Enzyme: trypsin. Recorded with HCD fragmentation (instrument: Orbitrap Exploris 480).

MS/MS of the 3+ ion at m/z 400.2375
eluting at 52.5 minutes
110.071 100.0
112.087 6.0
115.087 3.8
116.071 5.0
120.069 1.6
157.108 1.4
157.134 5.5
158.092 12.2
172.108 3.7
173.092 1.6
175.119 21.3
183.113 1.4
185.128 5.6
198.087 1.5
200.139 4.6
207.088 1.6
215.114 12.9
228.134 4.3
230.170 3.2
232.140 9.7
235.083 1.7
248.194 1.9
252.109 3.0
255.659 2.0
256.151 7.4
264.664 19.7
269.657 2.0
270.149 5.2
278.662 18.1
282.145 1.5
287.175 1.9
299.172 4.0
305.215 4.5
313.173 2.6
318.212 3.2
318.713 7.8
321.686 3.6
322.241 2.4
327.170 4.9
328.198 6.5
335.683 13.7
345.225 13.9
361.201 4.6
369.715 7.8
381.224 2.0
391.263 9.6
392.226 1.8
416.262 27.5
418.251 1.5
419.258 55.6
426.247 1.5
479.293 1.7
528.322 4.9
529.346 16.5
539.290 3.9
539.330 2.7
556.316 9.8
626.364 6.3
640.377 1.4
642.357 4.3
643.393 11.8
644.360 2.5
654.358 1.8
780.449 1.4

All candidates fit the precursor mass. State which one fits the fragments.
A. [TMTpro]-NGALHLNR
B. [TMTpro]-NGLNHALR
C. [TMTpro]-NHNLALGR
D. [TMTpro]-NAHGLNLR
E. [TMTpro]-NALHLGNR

Candidate C.

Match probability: 99%
Explained peaks:
imm H	110.071
imm R-NH3	112.087
y1-H2O	157.108
internal LA-CO	157.134
y1-NH3	158.092
y1	175.119
internal LA	185.128
internal NL-CO	200.139
y2-NH3	215.114
internal NL	228.134
y2	232.140
internal HN	252.109
b2-H2O^2	269.657
b2-NH3^2	270.149
b2^2	278.662
internal NLA	299.172
tag ion	305.215
b3-NH3^2	327.170
y3-NH3	328.198
b3^2	335.683
y3	345.225
a1	391.263
b4^2	392.226
y4	416.262
b1	419.258
a2	528.322
y5	529.346
b2-NH3	539.290
b2	556.316
y6-NH3	626.364
y6	643.393
y7	780.449